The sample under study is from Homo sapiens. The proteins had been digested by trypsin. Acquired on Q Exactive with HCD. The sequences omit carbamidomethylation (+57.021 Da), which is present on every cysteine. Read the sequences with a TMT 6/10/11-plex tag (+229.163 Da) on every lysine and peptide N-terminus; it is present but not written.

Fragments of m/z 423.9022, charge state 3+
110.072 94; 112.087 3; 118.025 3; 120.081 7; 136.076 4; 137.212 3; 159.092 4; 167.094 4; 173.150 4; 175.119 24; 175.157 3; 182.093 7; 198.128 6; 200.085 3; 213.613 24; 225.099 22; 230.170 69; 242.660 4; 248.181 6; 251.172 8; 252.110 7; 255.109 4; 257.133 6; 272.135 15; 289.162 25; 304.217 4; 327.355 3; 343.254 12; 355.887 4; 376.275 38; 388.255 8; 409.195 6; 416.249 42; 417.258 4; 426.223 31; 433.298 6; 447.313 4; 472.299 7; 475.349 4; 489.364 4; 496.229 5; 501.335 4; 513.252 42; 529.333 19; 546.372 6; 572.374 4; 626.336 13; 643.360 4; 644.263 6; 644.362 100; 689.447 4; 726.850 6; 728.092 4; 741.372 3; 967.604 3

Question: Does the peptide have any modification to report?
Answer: Negative.

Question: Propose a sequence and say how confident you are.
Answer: {"WLDLSHNR": "high"}

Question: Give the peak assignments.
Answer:
644.362	b3
110.072	immonium H
230.170	tag ion
416.249	b1
513.252	y4
426.223	y3
289.162	y2
175.119	y1
213.613	y3(2+)
225.099	int. SH
529.333	b2
272.135	y2-17
626.336	y5
388.255	a1
252.110	int. HN
409.195	y3-17
257.133	y4(2+)
496.229	y4-17
501.335	a2
159.092	immonium W
112.087	immonium R-17

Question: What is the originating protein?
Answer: Insulin-like growth factor-binding protein complex acid labile subunit (IGFALS, P35858), residues 270 to 277.

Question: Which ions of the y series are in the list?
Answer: y1, y2, y3, y4 and y5.

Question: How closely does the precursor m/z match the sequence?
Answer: We calculate m/z 423.9016, so the error is +1.5 ppm.

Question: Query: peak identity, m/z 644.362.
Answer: The ion b3 gives the peak at m/z 644.362; it corresponds to the first 3 residues (WLD), charge 1+.